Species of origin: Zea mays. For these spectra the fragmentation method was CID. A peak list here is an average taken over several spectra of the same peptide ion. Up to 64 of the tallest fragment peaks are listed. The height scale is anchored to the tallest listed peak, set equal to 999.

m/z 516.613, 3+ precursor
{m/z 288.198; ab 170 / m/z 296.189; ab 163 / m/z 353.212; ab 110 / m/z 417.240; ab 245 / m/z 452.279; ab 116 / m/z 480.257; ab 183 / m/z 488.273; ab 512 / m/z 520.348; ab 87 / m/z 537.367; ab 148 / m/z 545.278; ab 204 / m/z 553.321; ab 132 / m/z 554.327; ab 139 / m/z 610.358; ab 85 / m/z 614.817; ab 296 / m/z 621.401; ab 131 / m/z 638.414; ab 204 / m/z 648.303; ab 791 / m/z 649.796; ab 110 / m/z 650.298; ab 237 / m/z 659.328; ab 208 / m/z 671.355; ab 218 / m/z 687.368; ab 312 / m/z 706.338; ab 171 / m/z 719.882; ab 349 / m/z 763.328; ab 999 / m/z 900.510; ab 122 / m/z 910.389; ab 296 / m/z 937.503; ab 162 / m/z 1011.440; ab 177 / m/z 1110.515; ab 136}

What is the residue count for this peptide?
13 residues in total.

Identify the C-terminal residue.
R (arginine).

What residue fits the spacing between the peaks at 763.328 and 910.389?
Gap: 147.061 | Match: phenylalanine (F) | Residue mass: 147.068

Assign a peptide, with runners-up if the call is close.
{"LKPVVTFDC(cam)AEIR": "99%"}

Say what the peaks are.
- 288.20: y2
- 296.19: int(PVV)
- 417.24: y3
- 488.27: y4
- 520.35: b5-NH3
- 537.37: b5
- 638.41: b6
- 648.30: y5
- 659.33: int(PVVTFD)
- 763.33: y6
- 900.51: b8
- 910.39: y7
- 1011.44: y8
- 1110.52: y9

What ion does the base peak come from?
Assignment for m/z 763.328: y6, i.e. the last 6 residues (DCAEIR), charge 1+.